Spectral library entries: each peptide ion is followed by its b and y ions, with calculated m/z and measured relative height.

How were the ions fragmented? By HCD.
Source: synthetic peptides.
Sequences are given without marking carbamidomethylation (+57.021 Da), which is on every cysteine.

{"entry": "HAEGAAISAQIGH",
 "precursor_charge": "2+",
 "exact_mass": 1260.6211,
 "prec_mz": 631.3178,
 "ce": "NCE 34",
 "data": [[156.077,95.1,"y1"],[209.103,100.0,"b2"],[213.098,98.7,"y2"],[269.124,1.2,"b6²⁺"],[325.666,2.2,"b7²⁺"],[326.182,30.6,"y3"],[338.146,12.8,"b3"],[369.182,4.7,"b8²⁺"],[395.167,5.4,"b4"],[404.701,1.0,"b9²⁺"],[454.241,7.9,"y4"],[466.204,19.0,"b5"],[468.730,0.6,"b10²⁺"],[525.272,9.5,"b11²⁺"],[525.278,9.5,"y5"],[537.242,35.6,"b6"],[612.310,20.2,"y6"],[650.326,24.0,"b7"],[725.394,6.0,"y7"],[737.358,10.3,"b8"],[796.431,6.1,"y8"],[808.395,9.7,"b9"],[867.468,2.2,"y9"],[924.490,8.5,"y10"],[936.453,23.6,"b10"],[1049.537,7.1,"b11"],[1053.532,12.7,"y11"],[1106.559,9.7,"b12"],[1124.569,10.2,"y12"]]}

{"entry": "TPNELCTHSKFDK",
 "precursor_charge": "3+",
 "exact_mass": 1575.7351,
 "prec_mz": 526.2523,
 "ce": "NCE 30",
 "data": [[147.113,20.0,"y1"],[199.108,21.1,"b2"],[262.140,7.1,"y2"],[313.151,2.9,"b3"],[381.201,5.4,"y6²⁺"],[409.208,11.5,"y3"],[431.725,3.2,"y7²⁺"],[442.193,7.4,"b4"],[511.740,17.1,"y8²⁺"],[537.303,2.8,"y4"],[568.282,34.9,"y9²⁺"],[624.335,23.4,"y5"],[632.803,29.8,"y10²⁺"],[658.309,2.0,"b11²⁺"],[689.825,100.0,"y11²⁺"],[715.822,16.2,"b12²⁺"],[738.351,51.1,"y12²⁺"],[761.394,8.8,"y6"],[862.442,10.0,"y7"],[1022.472,10.5,"y8"],[1135.556,5.7,"y9"]]}

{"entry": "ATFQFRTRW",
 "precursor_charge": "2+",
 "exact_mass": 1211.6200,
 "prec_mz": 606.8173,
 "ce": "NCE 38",
 "data": [[173.092,82.4,"b2"],[205.097,22.7,"y1"],[320.160,5.3,"b3"],[361.198,25.2,"y2"],[383.211,6.6,"y5²⁺"],[447.241,8.8,"y6²⁺"],[448.219,7.2,"b4"],[462.246,53.7,"y3"],[504.772,100.0,"b8²⁺"],[520.775,22.8,"y7²⁺"],[571.299,21.3,"y8²⁺"],[751.389,20.7,"b6"],[765.415,8.0,"y5"],[852.436,16.2,"b7"]]}

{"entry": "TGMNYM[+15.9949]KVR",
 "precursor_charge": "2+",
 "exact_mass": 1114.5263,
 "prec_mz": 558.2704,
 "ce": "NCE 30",
 "data": [[159.076,42.7,"b2"],[175.119,55.1,"y1"],[274.187,27.8,"y2"],[290.117,21.3,"b3"],[356.694,2.9,"y5²⁺"],[402.282,29.4,"y3"],[404.160,19.4,"b4"],[413.716,41.0,"y6²⁺"],[479.236,69.9,"y7²⁺"],[507.747,78.2,"y8²⁺"],[567.223,11.2,"b5"],[712.381,63.0,"y5"],[826.424,100.0,"y6"],[842.354,2.0,"b7"],[941.422,12.5,"b8"],[957.464,19.3,"y7"],[1014.486,9.0,"y8"]]}

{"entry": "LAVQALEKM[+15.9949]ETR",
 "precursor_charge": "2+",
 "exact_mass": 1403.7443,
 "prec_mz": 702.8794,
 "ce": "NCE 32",
 "data": [[175.119,16.4,"y1"],[185.128,100.0,"b2"],[276.167,58.1,"y2"],[284.197,32.3,"b3"],[405.209,8.1,"y3"],[412.255,20.0,"b4"],[461.737,3.8,"y7²⁺"],[483.293,24.3,"b5"],[497.255,17.4,"y8²⁺"],[561.285,43.8,"y9²⁺"],[596.377,9.2,"b6"],[610.819,76.2,"y10²⁺"],[646.337,29.3,"y11²⁺"],[680.340,37.7,"y5"],[725.419,4.7,"b7"],[809.382,52.7,"y6"],[922.466,62.5,"y7"],[993.503,87.9,"y8"],[1000.550,3.7,"b9"],[1121.562,42.8,"y9"],[1129.592,5.9,"b10"],[1220.630,13.1,"y10"]]}

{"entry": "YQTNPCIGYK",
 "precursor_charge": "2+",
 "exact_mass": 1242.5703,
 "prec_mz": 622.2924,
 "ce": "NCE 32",
 "data": [[147.113,22.8,"y1"],[292.129,55.9,"b2"],[367.198,25.3,"y3"],[369.186,8.0,"y6²⁺"],[393.177,11.7,"b3"],[480.282,13.2,"y4"],[737.365,77.1,"y6"],[851.408,23.3,"y7"],[952.456,100.0,"y8"],[1080.514,8.6,"y9"]]}

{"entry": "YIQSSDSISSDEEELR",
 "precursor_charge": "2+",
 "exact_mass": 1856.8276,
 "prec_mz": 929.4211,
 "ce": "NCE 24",
 "data": [[175.119,6.0,"y1"],[277.155,22.2,"b2"],[288.203,6.3,"y2"],[405.213,34.7,"b3"],[417.246,5.8,"y3"],[492.245,7.4,"b4"],[546.288,5.0,"y4"],[579.277,3.0,"b5"],[675.331,6.6,"y5"],[683.802,1.2,"y12²⁺"],[694.304,9.9,"b6"],[781.336,8.0,"b7"],[790.358,9.7,"y6"],[791.347,59.6,"y14²⁺"],[847.889,6.7,"y15²⁺"],[877.390,27.2,"y7"],[894.420,6.6,"b8"],[964.422,100.0,"y8"],[981.452,2.9,"b9"],[1077.506,21.0,"y9"],[1164.538,29.1,"y10"],[1183.511,1.6,"b11"],[1279.565,30.1,"y11"],[1312.554,1.4,"b12"],[1366.597,30.7,"y12"],[1441.597,1.2,"b13"],[1453.629,62.6,"y13"],[1581.688,18.8,"y14"]]}

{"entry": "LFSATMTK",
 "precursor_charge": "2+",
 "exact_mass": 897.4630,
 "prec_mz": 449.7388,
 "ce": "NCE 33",
 "data": [[147.113,19.0,"y1"],[248.160,39.3,"y2"],[261.160,13.7,"b2"],[348.192,1.3,"b3"],[379.201,22.8,"y3"],[480.249,23.3,"y4"],[551.286,14.8,"y5"],[638.318,100.0,"y6"],[785.386,31.1,"y7"]]}

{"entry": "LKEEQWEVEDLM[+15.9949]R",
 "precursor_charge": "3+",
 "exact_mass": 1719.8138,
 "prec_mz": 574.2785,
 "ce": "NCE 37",
 "data": [[175.119,55.8,"y1"],[242.186,20.0,"b2"],[322.154,20.3,"y2"],[435.238,37.1,"y3"],[472.230,6.8,"b7²⁺"],[500.271,16.3,"b4"],[550.265,78.1,"y4"],[628.330,23.7,"b5"],[679.308,100.0,"y5"],[778.376,60.8,"y6"],[814.409,25.3,"b6"],[907.419,21.2,"y7"],[943.452,19.6,"b7"]]}

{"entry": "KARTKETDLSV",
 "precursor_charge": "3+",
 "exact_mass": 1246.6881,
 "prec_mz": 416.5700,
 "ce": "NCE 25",
 "data": [[118.086,100.0,"y1"],[200.139,0.6,"b2"],[205.118,70.4,"y2"],[293.195,0.5,"b5²⁺"],[318.202,0.4,"y3"],[356.240,2.0,"b3"],[357.716,1.1,"b6²⁺"],[408.240,3.8,"b7²⁺"],[465.754,26.9,"b8²⁺"],[522.296,51.8,"b9²⁺"],[560.304,0.7,"y10²⁺"],[565.812,50.7,"b10²⁺"],[585.383,2.1,"b5"],[714.426,1.9,"b6"],[815.473,1.3,"b7"]]}

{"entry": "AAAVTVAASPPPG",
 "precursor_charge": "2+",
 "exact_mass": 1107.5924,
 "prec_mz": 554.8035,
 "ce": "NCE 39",
 "data": [[143.081,28.1,"b2"],[173.092,53.4,"y2"],[214.119,45.3,"b3"],[270.145,95.8,"y3"],[313.187,9.0,"b4"],[367.198,100.0,"y4"],[414.235,8.4,"b5"],[454.230,4.4,"y5"],[513.303,5.4,"b6"],[584.340,3.4,"b7"]]}